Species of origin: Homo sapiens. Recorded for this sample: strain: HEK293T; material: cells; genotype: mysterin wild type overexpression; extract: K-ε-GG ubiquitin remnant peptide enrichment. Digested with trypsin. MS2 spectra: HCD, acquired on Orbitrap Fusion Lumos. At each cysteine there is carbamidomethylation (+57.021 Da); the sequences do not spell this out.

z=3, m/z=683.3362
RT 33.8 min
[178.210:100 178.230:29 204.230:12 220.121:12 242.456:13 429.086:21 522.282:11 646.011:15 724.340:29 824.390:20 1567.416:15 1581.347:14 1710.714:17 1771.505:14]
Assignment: TGK[GG]TVSPQSNSSRPTCAR, probability 60%
Precursor neutral mass: 2046.987 Da
What each peak is:
- y13²⁺, 724.34
- y15²⁺, 824.39